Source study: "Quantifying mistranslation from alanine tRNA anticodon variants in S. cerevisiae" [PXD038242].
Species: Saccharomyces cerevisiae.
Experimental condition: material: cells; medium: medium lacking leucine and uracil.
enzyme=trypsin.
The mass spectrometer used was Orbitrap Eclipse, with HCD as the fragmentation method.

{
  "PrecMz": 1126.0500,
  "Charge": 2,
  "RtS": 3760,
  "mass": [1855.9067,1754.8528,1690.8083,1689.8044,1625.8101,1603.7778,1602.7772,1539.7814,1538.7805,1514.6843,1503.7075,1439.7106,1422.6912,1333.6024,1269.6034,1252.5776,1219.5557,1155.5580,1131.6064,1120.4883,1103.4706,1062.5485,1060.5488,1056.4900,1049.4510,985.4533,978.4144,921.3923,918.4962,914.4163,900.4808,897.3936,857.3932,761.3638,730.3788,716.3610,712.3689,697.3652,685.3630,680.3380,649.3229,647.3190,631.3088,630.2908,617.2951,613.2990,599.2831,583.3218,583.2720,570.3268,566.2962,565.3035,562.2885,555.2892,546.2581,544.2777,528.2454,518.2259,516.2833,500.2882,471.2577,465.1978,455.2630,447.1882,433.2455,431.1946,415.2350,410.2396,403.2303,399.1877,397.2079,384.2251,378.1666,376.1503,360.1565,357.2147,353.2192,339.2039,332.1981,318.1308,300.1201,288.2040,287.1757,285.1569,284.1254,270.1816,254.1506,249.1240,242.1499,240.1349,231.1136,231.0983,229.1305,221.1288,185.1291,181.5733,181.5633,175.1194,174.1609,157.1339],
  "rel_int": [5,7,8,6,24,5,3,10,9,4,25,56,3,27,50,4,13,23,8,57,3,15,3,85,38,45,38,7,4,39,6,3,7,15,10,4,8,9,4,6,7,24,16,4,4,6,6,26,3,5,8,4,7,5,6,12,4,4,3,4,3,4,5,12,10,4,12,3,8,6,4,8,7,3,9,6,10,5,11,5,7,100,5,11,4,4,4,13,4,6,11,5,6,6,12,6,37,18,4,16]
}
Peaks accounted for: {"y1 +R": 175.1194, "y2 +L": 288.2040, "y3 +D": 403.2303, "y5 +PM[Oxidation]": 647.3190, "y6 +N": 761.3638, "y7 +C[Carbamidomethyl]": 921.3923, "y8 +G": 978.4144, "y9 +A": 1049.4510, "y10 +A": 1120.4883, "y11 +V": 1219.5557, "y12 +N": 1333.6024, "y13 +K[Acetyl]": 1503.7075, "y14 +V": 1602.7772, "y15 +S": 1689.8044, "b2 +AI": 185.1291, "b3 +F": 332.1981, "b4 +T": 433.2455, "b5 +E": 562.2885, "b6 +S": 649.3229, "b8 +VK[Acetyl]": 918.4962, "b10 +NV": 1131.6064, "y5-CH4SO": 583.3218, "y5-NH3": 630.2908, "y6-CH4SO": 697.3652, "y7-CH4SO": 857.3932, "y8-CH4SO": 914.4163, "y9-CH4SO": 985.4533, "y10-CH4SO": 1056.4900, "y10-NH3": 1103.4706, "y11-CH4SO": 1155.5580, "y12-CH4SO": 1269.6034, "y13-CH4SO": 1439.7106, "y14-CH4SO": 1538.7805, "y15-CH4SO": 1625.8101, "y16-CH4SO": 1754.8528, "y17-CH4SO": 1855.9067, "b4-H2O": 415.2350, "b5-H2O": 544.2777, "b6-H2O": 631.3088, "b7-H2O": 730.3788, "b8-H2O": 900.4808, "a2": 157.1339, "int(FT-CO)": 221.1288, "int(TE)": 231.0983, "int(FT-H2O)": 231.1136, "int(VAA)": 242.1499, "int(FT)": 249.1240, "int(VK[Acetyl])": 270.1816, "int(K[Acetyl]N)": 285.1569, "int(TES-H2O)": 300.1201, "int(TES)": 318.1308, "int(SVK[Acetyl]-H2O)": 339.2039, "int(SVK[Acetyl])": 357.2147, "int(FTE-H2O)": 360.1565, "int(FTE)": 378.1666, "int(VK[Acetyl]N)": 384.2251, "int(K[Acetyl]NVA)": 455.2630, "int(FTES)": 465.1978, "int(SVK[Acetyl]N)": 471.2577, "y14-CH4SO M+1": 1539.7814, "y14 M+1": 1603.7778, "y15 M+1": 1690.8083}
Ranked matches:
1) AIFTESVK[Acetyl]NVAAGC[Carbamidomethyl]NPM[Oxidation]DLR (almost certain)
Calculated mass: 2250.0773 Da; Precursor mass error: +3.6 ppm; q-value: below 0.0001; Protein: Heat shock protein 60, mitochondrial (HSP60, P19882); Protein positions: 119-138; Protein's organism: Saccharomyces cerevisiae